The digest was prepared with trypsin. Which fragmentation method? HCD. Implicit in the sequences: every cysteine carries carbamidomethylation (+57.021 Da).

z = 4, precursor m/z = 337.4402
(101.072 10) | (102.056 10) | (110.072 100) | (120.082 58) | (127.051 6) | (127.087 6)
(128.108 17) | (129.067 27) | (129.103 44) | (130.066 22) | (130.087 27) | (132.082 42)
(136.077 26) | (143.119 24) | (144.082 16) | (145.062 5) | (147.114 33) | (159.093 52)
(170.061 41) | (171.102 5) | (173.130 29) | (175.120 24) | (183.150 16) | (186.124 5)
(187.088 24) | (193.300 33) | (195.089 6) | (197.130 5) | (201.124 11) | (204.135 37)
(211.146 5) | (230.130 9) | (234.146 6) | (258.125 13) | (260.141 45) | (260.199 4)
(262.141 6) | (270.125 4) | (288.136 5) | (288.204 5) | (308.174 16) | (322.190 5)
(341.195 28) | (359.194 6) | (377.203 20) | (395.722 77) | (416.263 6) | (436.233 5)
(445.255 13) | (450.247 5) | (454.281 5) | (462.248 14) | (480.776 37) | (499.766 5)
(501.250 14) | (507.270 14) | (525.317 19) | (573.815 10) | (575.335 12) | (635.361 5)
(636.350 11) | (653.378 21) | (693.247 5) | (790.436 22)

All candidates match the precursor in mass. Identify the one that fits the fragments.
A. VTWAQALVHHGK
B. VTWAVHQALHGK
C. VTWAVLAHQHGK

B, peptide VTWAVHQALHGK. Ion matches (b and y): 8 for A, 13 for B and 10 for C.

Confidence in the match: 0.99
Ions assigned: {"110.072": "immonium H", "395.722": "y7(2+)", "159.093": "immonium W", "260.141": "internal TW-28", "129.103": "y1-18", "480.776": "y9(2+)", "204.135": "y2", "147.114": "y1", "173.130": "a2", "341.195": "y3", "130.087": "y1-17", "790.436": "y7", "653.378": "y6", "525.317": "y5", "308.174": "internal AVH", "445.255": "y8(2+)", "258.125": "internal WA", "201.124": "b2", "636.350": "y6-17", "101.072": "immonium Q", "573.815": "y10(2+)", "230.130": "internal WA-28", "195.089": "internal HG", "450.247": "internal HQAL", "288.136": "internal TW", "454.281": "y4", "436.233": "internal AVHQ", "186.124": "y2-18", "322.190": "internal ALH", "171.102": "y3(2+)", "270.125": "internal TW-18"}